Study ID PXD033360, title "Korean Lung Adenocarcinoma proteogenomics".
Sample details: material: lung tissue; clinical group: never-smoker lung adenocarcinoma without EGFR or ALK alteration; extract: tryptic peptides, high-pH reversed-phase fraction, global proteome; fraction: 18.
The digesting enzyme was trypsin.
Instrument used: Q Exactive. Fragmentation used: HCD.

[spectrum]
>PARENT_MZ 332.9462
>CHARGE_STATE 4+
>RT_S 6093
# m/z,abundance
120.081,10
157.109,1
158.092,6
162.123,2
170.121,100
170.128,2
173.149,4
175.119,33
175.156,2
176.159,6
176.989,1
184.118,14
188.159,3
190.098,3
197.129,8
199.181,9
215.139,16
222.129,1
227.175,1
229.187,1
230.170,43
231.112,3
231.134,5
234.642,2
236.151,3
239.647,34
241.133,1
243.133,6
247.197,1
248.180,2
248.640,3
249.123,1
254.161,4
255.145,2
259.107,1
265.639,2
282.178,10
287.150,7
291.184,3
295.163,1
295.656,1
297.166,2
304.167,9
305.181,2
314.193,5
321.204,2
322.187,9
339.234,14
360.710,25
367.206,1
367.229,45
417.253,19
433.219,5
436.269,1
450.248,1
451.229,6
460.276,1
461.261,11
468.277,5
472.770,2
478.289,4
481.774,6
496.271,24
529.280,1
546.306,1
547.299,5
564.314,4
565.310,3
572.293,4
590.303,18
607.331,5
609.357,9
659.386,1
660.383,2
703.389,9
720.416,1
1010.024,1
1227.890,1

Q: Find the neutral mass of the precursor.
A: With 1.00728 as the proton mass, (m/z − 1.00728) × 4 = 1327.756 Da.

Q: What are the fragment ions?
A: y(1) +R (175.119) | y(3) +FR (478.289) | y(3)++ (239.647) | y(4) +E (607.331) | y(4)++ (304.167) | y(5) +I (720.416) | y(5)++ (360.710) | y(6)++ +L (417.253) | y(7)++ +E (481.774) | b(1) +[+229.1629]-H (367.229) | b(1)++ (184.118) | b(2) +E (496.271) | b(2)++ (248.640) | b(3) +L (609.357) | b(3)++ (305.181) | y(1)-H2O (157.109) | y(1)-NH3 (158.092) | y(2)-NH3 (314.193) | y(3)-H2O (460.276) | y(3)-NH3 (461.261) | y(3)-NH3++ (231.134) | y(4)-NH3 (590.303) | y(4)-H2O++ (295.163) | y(4)-NH3++ (295.656) | y(5)-NH3 (703.389) | y(7)-H2O++ (472.770) | a(1) (339.234) | a(2) (468.277) | internal-LI-CO (199.181) | internal-EL-CO (215.139) | internal-LI (227.175) | internal-EL (243.133) | internal-EFR (433.219) | internal-IEFR (546.306) | imm F (120.081) | whole tag (230.170)

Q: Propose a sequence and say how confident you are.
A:
  [+229.1629]-HELIEFRR 0.99

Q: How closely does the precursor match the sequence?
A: Theory gives m/z 332.9464; the error is then -0.5 ppm.

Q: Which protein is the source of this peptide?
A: Clathrin heavy chain 1 (CLTC, Q00610), residues 1502 to 1509.

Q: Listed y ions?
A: y1, y3, y4, y5, y6 and y7.